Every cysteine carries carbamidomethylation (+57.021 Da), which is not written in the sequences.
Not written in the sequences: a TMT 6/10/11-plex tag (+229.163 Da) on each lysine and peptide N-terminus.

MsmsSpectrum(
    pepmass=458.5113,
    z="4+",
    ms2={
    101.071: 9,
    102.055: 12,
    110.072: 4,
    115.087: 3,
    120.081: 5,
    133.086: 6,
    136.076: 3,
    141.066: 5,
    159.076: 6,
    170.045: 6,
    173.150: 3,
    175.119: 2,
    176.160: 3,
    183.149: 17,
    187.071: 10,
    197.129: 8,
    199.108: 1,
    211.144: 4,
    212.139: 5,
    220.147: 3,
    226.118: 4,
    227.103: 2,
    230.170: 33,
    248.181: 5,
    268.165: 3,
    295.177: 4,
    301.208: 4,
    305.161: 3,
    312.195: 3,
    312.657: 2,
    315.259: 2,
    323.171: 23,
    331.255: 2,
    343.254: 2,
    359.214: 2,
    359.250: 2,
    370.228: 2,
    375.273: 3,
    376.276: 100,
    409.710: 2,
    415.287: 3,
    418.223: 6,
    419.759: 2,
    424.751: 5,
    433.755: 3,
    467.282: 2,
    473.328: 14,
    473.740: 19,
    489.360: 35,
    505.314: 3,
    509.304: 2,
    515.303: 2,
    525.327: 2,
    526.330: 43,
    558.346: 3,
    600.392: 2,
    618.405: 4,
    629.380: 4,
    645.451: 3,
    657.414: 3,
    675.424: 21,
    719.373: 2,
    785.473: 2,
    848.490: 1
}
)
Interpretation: ARS[+79.9663]PPQPLGELK - high
Formula: C73[13C]8H138N19[15N]2O24P | Theoretical neutral mass: 1830.0170 Da | Mass error: -0.5 ppm | Explained intensity: 73% | Protein: Uncharacterized protein MISP3 (MISP3, Q96FF7) | Organism: Homo sapiens
Annotated peaks: y1 +K 376.276 | y2 +L 489.360 | y3 +E 618.405 | y4 +G 675.424 | b1 +A 301.208 | b3++ +RS[+79.9663] 312.657 | b5++ +PP 409.710 | b6++ +Q 473.740 | y1-NH3 359.250 | y3-H2O 600.392 | y4-H2O 657.414 | b3-H3PO4 526.330 | b4-H3PO4++ 312.195 | b6-H3PO4 848.490 | b6-H3PO4++ 424.751 | b11-H2O++ 719.373 | int(GE-CO) 159.076 | int(PL-CO) 183.149 | int(GE) 187.071 | int(PL) 211.144 | int(PQ) 226.118 | int(PLG) 268.165 | int(PPQ) 323.171 | imm. Q 101.071 | imm. E 102.055 | tag ion 230.170

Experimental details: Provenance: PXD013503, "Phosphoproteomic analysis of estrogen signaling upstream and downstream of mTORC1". Species of origin: Homo sapiens. Conditions of this sample: strain: MCF-7; material: cells; mixed conditions: estrogen; estrogen plus rapamycin. Instrument of acquisition: Q Exactive.